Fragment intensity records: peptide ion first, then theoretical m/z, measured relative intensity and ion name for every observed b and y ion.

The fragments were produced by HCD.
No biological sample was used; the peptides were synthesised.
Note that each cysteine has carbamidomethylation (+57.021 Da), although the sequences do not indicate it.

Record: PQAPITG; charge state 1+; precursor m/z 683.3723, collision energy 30
177.0870	2	y2
226.1186	28	b2
290.1711	3	y3
297.1557	100	b3
387.2238	90	y4
394.2085	5	b4
458.2609	71	y5
507.2926	30	b5
586.3195	3	y6
608.3402	23	b6

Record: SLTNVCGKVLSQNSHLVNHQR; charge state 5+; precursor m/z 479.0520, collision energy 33
175.1190	29	y1
201.1234	52	b2
220.6219	6	y3^2
277.6433	3	y4^2
302.1711	3	b3
303.1775	27	y2
327.1775	6	y5^2
330.8458	3	y8^3
383.7196	9	y6^2
440.2365	25	y3
452.2490	29	y7^2
478.2516	6	y12^3
495.7650	19	y8^2
552.7865	23	y9^2
553.9728	3	y14^3
554.2794	64	y4
572.9799	8	y15^3
613.3245	3	b17^3
616.8158	14	y10^2
626.3235	69	y16^3
651.3388	10	b18^3
653.3478	85	y5
659.3463	23	y17^3
660.3318	97	y11^2
697.3606	8	y18^3
701.3614	3	b13^2
716.8738	66	y12^2
766.4318	100	y6
830.4555	6	y14^2
858.9662	23	y15^2
903.4908	21	y7
938.9816	12	y16^2
990.5228	11	y8
1104.5657	9	y9
1232.6243	3	y10
1319.6564	4	y11
1432.7404	3	y12

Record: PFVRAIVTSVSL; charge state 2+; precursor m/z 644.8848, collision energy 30
132.1019	15	y1
219.1339	100	y2
245.1284	6	b2
318.2024	5	y3
342.7132	8	b6^2
392.2474	16	b7^2
442.7713	18	b8^2
486.2873	26	b9^2
500.2980	3	b4
535.8215	3	b10^2
579.3375	15	b11^2
684.4191	19	b6
783.4875	35	b7
884.5353	16	b8
971.5673	52	b9
1044.6411	3	y10
1070.6357	54	b10
1157.6677	5	b11

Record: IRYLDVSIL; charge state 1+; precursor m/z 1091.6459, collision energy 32
270.1924	9	b2
433.2558	3	b3
546.3398	5	b4
661.3668	100	b5
760.4352	11	b6
847.4672	9	b7
960.5513	13	b8
978.5618	43	y8

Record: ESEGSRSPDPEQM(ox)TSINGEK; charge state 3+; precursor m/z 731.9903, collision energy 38
147.1128	32	y1
217.0819	20	b2
276.1554	10	y2
333.1768	45	y3
447.2198	53	y4
448.2131	10	y8^2
560.3038	25	y5
625.2901	18	y11^2
646.2791	8	b6
647.3359	43	y6
733.3111	5	b7
748.3835	57	y7
895.4189	27	y8
896.4125	8	y16^2
945.3908	100	b9
1023.4775	10	y9
1171.4862	22	b11

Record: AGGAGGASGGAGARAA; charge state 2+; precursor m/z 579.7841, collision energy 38
129.0659	25	b2
186.0873	64	b3
257.1244	13	b4
314.1459	13	b5
388.2303	8	y4
445.2518	18	y5
516.2889	10	y6
573.3104	11	y7
630.3318	50	y8
717.3638	99	y9
788.4009	28	y10
845.4224	40	y11
902.4438	100	y12
1030.5024	17	y14